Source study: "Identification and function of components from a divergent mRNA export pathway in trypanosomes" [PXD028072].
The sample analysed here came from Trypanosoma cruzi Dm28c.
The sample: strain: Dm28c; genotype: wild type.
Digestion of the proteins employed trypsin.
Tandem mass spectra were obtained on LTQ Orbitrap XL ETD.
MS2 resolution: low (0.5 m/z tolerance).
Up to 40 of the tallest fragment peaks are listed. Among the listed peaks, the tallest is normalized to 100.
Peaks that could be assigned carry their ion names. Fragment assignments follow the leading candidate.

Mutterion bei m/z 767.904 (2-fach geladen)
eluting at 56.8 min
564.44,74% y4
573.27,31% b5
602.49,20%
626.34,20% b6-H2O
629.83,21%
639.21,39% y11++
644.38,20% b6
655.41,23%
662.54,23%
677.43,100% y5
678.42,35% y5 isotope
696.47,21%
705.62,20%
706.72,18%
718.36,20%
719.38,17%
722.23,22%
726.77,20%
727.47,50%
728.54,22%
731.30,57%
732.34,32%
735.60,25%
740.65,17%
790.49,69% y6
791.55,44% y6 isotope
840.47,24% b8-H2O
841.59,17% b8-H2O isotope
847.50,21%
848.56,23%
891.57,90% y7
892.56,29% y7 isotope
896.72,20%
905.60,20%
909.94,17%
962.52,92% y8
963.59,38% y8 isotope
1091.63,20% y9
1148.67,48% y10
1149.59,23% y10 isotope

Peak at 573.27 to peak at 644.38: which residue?
With a residue mass of 71.04, alanine (A) matches the gap of 71.11.

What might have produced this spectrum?
[Gln->pyro-Glu]-QFKGEATIIQNFR
P(correct): 0.99
Alternatives: -

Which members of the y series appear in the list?
y4, y5, y6, y7, y8, y9, y10 and y11.

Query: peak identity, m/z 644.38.
The annotation at m/z 644.38 is b6, which stands for the first 6 residues (QFKGEA), charge 1+.